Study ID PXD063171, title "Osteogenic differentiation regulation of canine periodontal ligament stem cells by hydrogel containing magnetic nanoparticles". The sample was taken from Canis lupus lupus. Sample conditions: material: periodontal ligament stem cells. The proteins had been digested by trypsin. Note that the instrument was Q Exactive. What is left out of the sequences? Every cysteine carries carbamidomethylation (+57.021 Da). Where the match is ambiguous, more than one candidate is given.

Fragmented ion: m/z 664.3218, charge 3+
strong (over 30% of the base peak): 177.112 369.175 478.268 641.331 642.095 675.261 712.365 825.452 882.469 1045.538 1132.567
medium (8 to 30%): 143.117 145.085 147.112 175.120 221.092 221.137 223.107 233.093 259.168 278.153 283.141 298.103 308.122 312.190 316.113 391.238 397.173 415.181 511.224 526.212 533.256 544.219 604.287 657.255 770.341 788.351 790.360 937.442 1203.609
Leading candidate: EDAVEMLASYGLAYSLMK
Confidence: secure
Alternative assignments: n/a
Modified residues: none | Bond coverage: 15 of 17 | Organism: Canis lupus
Peaks accounted for: 147.112 (y1) | 221.092 (internal YG) | 278.153 (y2) | 298.103 (b3-H2O) | 308.122 (internal SYG) | 316.113 (b3) | 391.238 (y3) | 397.173 (b4-H2O) | 415.181 (b4) | 478.268 (y4) | 526.212 (b5-H2O) | 544.219 (b5) | 641.331 (y5) | 657.255 (b6-H2O) | 675.261 (b6) | 712.365 (y6) | 770.341 (b7-H2O) | 788.351 (b7) | 825.452 (y7) | 882.469 (y8) | 1045.538 (y9) | 1132.567 (y10) | 1203.609 (y11)